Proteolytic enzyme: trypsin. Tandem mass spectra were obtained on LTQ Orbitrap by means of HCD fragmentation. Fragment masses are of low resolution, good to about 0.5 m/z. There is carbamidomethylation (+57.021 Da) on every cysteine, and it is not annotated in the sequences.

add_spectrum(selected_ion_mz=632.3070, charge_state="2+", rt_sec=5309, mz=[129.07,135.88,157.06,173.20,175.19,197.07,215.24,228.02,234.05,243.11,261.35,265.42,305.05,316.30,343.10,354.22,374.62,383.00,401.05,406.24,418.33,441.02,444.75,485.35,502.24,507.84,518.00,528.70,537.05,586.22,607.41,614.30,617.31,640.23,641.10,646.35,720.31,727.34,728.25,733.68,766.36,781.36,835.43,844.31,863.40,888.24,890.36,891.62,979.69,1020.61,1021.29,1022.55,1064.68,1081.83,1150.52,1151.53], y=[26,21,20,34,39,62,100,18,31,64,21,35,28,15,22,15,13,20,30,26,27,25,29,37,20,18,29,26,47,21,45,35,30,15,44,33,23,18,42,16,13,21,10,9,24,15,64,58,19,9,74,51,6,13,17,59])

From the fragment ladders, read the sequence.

The neutral mass calculated from the precursor m/z 632.3070 and charge 2+ is 1262.599 Da.

y series, C-terminal end first, starting from the mass of water plus a proton (19.018):
y1 175.19: +156.17 = R
y3 485.35: +310.16 = a gap that could be F + Y, or M(+15.99) + Y
y4 614.30: +128.95 = E
y5 727.34: +113.04 = L/I
y6 890.36: +163.02 = Y
y7 1021.29: +130.93 = M
y8 1150.52: +129.23 = E
Spacing between the final y ion and MH+: 113.09 = L/I

Here is the b series, read from the N-terminus and starting from a proton (1.007):
b2 243.11: +242.10 = a gap that could be E + L/I, or K/Q + N
b4 537.05: +293.94 = a gap that could be F + F, or F + M(+15.99), or M + Y, or M(+15.99) + M(+15.99)

Partial sequence: LEMYLE<310.16>R. Mass does not tell L from I, so L stands for either.

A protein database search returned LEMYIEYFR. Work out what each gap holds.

- YF: calculated 310.132, observed 310.16
Its calculated mass is 1262.601 Da, and the precursor gives 1262.599.

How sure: 99%
Assigned peaks:
- 175.19: y1
- 485.35: y3
- 614.30: y4
- 727.34: y5
- 890.36: y6
- 1021.29: y7
- 1150.52: y8
- 243.11: b2
- 537.05: b4
- 157.06: y1-H2O
- 305.05: y2-NH3
- 215.24: a2
- 135.88: immonium Y